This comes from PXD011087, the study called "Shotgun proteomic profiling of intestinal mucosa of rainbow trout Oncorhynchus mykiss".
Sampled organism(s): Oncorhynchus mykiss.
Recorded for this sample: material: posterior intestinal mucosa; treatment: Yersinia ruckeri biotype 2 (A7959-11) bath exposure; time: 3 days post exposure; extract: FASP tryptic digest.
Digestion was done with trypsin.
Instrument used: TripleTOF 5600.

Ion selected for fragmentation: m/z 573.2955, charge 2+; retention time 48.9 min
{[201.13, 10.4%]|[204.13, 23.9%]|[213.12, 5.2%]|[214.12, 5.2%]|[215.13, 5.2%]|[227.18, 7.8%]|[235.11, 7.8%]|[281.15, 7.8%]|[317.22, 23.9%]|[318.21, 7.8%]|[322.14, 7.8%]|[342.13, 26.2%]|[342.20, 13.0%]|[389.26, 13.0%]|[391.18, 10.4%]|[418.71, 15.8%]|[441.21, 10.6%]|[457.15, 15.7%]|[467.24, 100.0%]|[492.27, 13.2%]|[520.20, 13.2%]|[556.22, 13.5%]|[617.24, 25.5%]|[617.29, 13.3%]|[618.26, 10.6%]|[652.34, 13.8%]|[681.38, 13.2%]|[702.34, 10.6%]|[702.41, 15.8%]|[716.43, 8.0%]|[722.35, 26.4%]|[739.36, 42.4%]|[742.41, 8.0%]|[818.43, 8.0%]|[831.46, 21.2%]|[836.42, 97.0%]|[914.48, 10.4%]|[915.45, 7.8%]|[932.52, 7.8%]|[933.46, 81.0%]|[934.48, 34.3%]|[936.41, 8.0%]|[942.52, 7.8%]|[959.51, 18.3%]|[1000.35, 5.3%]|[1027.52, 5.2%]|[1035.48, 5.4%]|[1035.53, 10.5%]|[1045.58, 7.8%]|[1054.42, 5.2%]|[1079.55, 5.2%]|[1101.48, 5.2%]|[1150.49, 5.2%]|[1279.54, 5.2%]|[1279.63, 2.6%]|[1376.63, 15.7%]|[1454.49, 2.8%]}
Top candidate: (+42.01)-AVPPSYGDLGK
Certainty: almost certain, 99%
Modifications: acetylation on the N-terminus; Chemical formula: C52H80N12O17; Calculated mass: 1144.5764 Da; Precursor mass error: +0.0 ppm; Intensity explained: 47%; Bonds covered: 6 of 10
Peaks accounted for: [(204.13, "y2"), (213.12, "b2"), (317.22, "y3"), (418.71, "y8^2"), (467.24, "y9^2"), (652.34, "y6"), (722.35, "y7-NH3"), (739.36, "y7"), (836.42, "y8"), (915.45, "y9-H2O"), (933.46, "y9")]